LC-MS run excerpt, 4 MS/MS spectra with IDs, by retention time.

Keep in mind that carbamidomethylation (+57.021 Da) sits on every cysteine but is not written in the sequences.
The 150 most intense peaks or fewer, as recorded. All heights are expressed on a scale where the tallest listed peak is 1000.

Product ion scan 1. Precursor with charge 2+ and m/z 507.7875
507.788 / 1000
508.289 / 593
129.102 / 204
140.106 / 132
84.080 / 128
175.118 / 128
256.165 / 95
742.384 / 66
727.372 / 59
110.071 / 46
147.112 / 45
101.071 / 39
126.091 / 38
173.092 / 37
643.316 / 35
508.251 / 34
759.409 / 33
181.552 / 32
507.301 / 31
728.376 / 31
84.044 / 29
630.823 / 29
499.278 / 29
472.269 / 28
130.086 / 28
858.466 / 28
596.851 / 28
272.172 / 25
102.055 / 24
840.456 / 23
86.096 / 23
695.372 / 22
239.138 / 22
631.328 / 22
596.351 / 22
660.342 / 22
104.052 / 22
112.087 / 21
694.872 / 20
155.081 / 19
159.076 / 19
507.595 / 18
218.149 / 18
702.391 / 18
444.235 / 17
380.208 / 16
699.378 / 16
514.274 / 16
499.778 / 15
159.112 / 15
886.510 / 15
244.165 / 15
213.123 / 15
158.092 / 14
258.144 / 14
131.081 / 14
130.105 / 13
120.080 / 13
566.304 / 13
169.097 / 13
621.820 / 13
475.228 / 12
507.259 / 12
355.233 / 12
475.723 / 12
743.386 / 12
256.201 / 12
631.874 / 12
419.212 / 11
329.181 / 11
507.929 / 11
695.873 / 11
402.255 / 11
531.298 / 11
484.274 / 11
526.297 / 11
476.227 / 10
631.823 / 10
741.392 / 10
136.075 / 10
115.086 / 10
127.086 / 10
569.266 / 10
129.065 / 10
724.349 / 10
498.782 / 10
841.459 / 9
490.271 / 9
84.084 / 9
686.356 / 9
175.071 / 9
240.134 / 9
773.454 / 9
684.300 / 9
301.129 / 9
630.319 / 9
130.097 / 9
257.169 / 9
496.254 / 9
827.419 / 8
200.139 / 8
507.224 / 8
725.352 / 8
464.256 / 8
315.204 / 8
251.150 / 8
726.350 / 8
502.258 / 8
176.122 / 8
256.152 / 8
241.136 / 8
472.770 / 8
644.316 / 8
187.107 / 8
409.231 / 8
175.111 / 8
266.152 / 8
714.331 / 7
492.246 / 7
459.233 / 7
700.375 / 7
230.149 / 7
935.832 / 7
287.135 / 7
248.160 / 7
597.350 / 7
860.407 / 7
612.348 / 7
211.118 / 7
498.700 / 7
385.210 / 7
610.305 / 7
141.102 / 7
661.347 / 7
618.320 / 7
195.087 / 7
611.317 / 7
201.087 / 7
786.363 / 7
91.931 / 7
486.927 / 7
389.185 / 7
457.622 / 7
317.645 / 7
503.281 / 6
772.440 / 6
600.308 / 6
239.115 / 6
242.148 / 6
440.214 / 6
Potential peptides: {"QLLERAER": 0.90}
What each peak is: 175.118 y1, 531.298 y4, 266.152 y4++, 660.342 y5, 886.510 y7, 242.148 b2, 355.233 b3, 484.274 b4, 840.456 b7, 158.092 y1-NH3, 287.135 y2-NH3, 514.274 y4-NH3, 643.316 y5-NH3, 101.071 a1, 498.782 parent-H2O++, 499.278 parent-NH3++, 507.788 parent++, 84.044 E-H2O immonium, 86.096 L/I immonium, 102.055 E immonium, 112.087 R-NH3 immonium, 176.122 y1 isotope, 499.778 parent-NH3++ isotope, 508.289 parent++ isotope, 644.316 y5-NH3 isotope, 661.347 y5 isotope, 841.459 b7 isotope

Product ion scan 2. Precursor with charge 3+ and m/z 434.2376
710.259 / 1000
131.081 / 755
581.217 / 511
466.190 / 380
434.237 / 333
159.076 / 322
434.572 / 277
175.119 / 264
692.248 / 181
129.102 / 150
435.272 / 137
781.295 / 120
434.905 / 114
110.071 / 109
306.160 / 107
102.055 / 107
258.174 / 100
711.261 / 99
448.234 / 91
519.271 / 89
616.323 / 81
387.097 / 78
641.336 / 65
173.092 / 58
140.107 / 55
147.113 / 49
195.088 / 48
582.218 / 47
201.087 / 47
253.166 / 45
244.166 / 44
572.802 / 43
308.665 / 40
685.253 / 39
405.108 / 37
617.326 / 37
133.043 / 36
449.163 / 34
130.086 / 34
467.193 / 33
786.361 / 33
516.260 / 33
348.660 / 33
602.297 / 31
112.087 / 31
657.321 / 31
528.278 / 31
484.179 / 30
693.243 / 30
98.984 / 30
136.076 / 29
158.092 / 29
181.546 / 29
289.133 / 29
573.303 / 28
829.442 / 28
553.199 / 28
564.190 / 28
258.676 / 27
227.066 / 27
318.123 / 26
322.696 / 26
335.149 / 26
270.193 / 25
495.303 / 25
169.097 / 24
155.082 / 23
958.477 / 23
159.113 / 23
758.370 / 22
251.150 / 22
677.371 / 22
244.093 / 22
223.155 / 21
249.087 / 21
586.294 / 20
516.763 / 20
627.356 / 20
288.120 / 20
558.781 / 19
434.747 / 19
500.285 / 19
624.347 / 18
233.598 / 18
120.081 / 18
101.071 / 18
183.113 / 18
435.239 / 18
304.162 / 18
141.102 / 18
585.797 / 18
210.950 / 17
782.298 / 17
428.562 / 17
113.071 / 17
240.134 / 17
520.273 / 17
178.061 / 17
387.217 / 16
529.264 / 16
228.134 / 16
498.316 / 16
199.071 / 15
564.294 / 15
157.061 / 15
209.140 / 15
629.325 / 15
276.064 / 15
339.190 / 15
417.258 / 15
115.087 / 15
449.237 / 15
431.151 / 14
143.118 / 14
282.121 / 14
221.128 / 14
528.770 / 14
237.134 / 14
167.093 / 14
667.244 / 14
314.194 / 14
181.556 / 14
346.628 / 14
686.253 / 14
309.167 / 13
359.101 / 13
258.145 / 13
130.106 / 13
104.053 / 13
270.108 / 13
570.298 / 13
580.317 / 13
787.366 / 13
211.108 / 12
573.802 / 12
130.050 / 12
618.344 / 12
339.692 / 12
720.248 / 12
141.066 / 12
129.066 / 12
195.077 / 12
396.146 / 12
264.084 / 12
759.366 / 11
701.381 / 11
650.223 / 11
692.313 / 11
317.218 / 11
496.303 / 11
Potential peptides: {"REELEEIARR": 0.90}
What each peak is: 175.119 y1, 258.174 y4++, 322.696 y5++, 387.217 y6++, 339.190 y8+++, 572.802 y9++, 528.278 b4, 657.321 b5, 786.361 b6, 158.092 y1-NH3, 314.194 y2-NH3, 498.316 y4-NH3, 627.356 y5-NH3, 564.294 y9-NH3++, 500.285 a4, 629.325 a5, 758.370 a6, 428.562 parent-NH3+++, 434.237 parent+++, 102.055 E immonium, 112.087 R-NH3 immonium, 258.676 y4++ isotope, 434.572 parent+++ isotope, 434.905 parent+++ 2nd isotope, 435.239 parent+++ 3rd isotope, 573.303 y9++ isotope, 573.802 y9++ 2nd isotope, 787.366 b6 isotope
Another precursor seems to contribute: GHSSDSNPAICR (3+, m/z 434.19): 195.088 b2, 282.121 b3, 335.149 y2, 448.234 y3, 484.179 b5, 519.271 y4, 616.323 y5, 685.253 b7

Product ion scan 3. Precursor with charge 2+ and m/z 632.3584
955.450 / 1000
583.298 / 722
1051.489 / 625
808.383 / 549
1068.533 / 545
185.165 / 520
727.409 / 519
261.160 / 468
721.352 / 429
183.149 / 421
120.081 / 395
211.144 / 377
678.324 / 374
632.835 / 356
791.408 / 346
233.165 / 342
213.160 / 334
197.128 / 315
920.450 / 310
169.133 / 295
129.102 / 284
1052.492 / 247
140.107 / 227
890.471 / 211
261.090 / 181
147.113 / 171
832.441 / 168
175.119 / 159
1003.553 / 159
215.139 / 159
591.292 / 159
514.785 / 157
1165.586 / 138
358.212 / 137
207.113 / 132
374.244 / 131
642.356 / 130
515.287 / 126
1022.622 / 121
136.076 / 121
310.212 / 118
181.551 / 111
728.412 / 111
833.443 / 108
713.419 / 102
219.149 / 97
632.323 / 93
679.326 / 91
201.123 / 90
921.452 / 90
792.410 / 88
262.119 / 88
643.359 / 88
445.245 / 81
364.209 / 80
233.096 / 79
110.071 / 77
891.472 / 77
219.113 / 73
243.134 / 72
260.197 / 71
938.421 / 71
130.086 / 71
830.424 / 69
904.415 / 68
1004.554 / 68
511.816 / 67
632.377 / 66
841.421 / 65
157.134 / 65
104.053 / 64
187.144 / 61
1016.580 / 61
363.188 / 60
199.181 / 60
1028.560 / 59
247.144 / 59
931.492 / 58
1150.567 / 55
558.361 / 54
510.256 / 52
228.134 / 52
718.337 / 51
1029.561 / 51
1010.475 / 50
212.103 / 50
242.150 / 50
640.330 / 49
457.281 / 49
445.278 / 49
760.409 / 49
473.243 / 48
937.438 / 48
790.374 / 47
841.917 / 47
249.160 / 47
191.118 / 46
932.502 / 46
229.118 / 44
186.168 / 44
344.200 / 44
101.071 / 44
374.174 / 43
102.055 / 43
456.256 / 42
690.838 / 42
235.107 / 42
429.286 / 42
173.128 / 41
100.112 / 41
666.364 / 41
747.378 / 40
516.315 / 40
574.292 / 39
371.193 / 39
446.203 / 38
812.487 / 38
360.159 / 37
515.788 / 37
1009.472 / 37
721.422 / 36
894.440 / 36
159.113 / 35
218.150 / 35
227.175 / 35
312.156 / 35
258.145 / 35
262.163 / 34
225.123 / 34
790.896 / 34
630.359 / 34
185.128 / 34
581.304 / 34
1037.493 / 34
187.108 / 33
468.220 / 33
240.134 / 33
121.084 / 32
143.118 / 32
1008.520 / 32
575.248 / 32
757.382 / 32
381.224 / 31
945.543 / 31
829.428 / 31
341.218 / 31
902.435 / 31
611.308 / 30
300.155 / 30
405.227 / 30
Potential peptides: {"IFLYPNAGQLK": 0.99}
What each peak is: 147.113 y1, 260.197 y2, 445.278 y4, 516.315 y5, 630.359 y6, 727.409 y7, 364.209 y7++, 890.471 y8, 1003.553 y9, 261.160 b2, 374.244 b3, 129.102 y1-H2O, 130.086 y1-NH3, 233.165 a2, 101.071 Q immonium, 120.081 F immonium, 136.076 Y immonium, 121.084 F immonium isotope, 262.163 b2 isotope, 728.412 y7 isotope, 891.472 y8 isotope, 1004.554 y9 isotope
Another precursor seems to contribute: VPLFSPNFSEK (2+, m/z 632.83): 197.128 b2, 310.212 b3, 363.188 y3, 457.281 b4, 510.256 y4, 721.352 y6, 808.383 y7, 955.450 y8, 1068.533 y9, 1165.586 y10

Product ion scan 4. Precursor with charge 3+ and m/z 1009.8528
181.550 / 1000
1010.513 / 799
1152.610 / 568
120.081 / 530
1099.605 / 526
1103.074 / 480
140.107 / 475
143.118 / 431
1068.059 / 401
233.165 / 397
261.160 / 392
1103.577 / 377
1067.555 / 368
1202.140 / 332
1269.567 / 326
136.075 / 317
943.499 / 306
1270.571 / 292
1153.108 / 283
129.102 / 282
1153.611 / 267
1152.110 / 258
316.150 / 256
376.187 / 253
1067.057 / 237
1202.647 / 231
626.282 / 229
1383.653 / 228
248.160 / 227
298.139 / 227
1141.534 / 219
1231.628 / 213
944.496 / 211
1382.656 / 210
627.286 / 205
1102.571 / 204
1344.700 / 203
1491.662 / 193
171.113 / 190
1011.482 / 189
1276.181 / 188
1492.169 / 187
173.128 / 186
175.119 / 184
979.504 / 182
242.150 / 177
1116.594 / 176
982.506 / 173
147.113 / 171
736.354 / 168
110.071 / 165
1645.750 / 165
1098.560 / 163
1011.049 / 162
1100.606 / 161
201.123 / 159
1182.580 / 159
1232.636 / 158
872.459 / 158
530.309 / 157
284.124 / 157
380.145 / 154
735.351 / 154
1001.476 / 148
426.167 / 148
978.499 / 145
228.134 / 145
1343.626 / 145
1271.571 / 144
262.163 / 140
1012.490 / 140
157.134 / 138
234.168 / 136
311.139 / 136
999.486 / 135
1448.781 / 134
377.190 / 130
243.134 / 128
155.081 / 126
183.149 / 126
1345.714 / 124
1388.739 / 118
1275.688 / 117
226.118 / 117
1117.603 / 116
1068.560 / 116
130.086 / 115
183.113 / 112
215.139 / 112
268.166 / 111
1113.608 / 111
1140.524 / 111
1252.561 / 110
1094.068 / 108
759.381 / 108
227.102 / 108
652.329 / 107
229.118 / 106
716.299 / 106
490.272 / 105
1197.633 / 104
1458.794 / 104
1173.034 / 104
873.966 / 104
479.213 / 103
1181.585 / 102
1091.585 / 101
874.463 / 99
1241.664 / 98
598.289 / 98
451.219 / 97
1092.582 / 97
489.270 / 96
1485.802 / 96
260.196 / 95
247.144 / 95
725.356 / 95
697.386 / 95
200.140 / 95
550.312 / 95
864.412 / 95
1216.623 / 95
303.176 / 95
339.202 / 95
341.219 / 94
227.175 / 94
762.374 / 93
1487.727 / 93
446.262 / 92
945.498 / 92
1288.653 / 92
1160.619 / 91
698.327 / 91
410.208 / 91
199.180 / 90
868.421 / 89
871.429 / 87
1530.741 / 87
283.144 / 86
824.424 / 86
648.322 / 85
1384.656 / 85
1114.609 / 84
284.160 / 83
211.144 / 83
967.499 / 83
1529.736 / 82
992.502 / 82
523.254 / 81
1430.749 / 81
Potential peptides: {"VTDYFVVAGLTDTSTLLDQEINRLDTK": 0.99}
What each peak is: 147.113 y1, 248.160 y2, 1116.594 y9, 1231.628 y10, 1344.700 y11, 873.966 y15++, 1067.057 y19++, 1102.571 y20++, 1152.110 y21++, 201.123 b2, 316.150 b3, 479.213 b4, 626.282 b5, 725.356 b6, 824.424 b7, 129.102 y1-H2O, 130.086 y1-NH3, 183.113 b2-H2O, 298.139 b3-H2O, 173.128 a2, 451.219 a4, 598.289 a5, 228.134 int VAG, 242.150 int AGL, 341.219 int VAGL, 380.145 int TDY, 410.208 int YFV, 426.167 int DYF, 120.081 F immonium, 136.075 Y immonium, 874.463 y15++ isotope, 1067.555 y19++ isotope, 1068.059 y19++ 2nd isotope, 1068.560 y19++ 3rd isotope, 1103.074 y20++ isotope, 1103.577 y20++ 2nd isotope, 1117.603 y9 isotope, 1152.610 y21++ isotope, 1153.108 y21++ 2nd isotope, 1153.611 y21++ 3rd isotope, 1232.636 y10 isotope, 1345.714 y11 isotope
Another precursor seems to contribute: LFLDFLEEFQSSDGEIK (2+, m/z 1008.99): 260.196 y2, 261.160 b2, 446.262 y4, 489.270 b4, 648.322 y6, 735.351 y7

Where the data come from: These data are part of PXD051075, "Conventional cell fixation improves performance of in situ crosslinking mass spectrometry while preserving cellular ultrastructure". Organisms in this study: Escherichia coli and Homo sapiens. Sample details: strain: A549; material: cells; treatment: 4% formaldehyde fixation; dose: 1 mM labeling reagent; time: 30 min labeling; medium: Ham's F-12K with 10% FBS. Proteolytic enzyme: trypsin. Acquisition details: instrument Orbitrap Eclipse, fragmentation HCD.